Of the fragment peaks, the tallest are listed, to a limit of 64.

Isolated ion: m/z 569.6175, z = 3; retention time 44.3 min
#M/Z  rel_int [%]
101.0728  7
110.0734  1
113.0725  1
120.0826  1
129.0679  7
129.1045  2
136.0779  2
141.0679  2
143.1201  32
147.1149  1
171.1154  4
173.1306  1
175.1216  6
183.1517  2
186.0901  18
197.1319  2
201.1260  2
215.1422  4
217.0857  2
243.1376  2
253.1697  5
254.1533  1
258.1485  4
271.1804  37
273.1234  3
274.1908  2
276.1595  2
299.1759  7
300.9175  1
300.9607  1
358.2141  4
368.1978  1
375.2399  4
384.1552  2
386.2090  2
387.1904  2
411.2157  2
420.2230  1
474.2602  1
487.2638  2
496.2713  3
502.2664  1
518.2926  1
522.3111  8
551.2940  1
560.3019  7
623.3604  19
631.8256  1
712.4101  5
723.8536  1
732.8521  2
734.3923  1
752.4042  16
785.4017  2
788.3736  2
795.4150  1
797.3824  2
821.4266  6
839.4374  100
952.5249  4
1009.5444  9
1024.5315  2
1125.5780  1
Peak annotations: 147.1149 y1, 276.1595 y2, 518.2926 y4, 1024.5315 y8, 1125.5780 y9, 631.8256 y10 2+, 732.8521 y12 2+, 797.3824 y13 2+, 243.1376 b2, 129.1045 y1-H2O, 258.1485 y2-H2O, 387.1904 y3-H2O, 723.8536 y12-H2O 2+, 788.3736 y13-H2O 2+, 215.1422 a2, 110.0734 immonium H, 136.0779 immonium Y
Sequences that fit:
1) IESDHTYETLLEEK | 90%
Elemental formula: C74H115N17O29 | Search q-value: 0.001 | From protein: histidine kinase (walK, A0A1D2K437) | Position in protein: 323-336 | Organism: Brochothrix thermosphacta | Precursor neutral mass: 1705.831 Da | Stretches of unproven order: S3-D4, Y7-L10, L11-E12
Probably mixed in: GAGISETFTVR (2+), giving 129.0679 b2, 175.1216 y1, 186.0901 b3, 274.1908 y2, 299.1759 b4, 375.2399 y3, 386.2090 b5, 522.3111 y4, 623.3604 y5, 752.4042 y6, 839.4374 y7, 952.5249 y8, 1009.5444 y9

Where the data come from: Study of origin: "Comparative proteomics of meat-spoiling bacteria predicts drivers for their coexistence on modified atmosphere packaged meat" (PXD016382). Sample details: material: bacterial cells; medium: meat simulation medium; time: exponential growth phase. Proteins were cut into peptides with trypsin. Acquisition details: instrument Q Exactive HF-X, fragmentation HCD.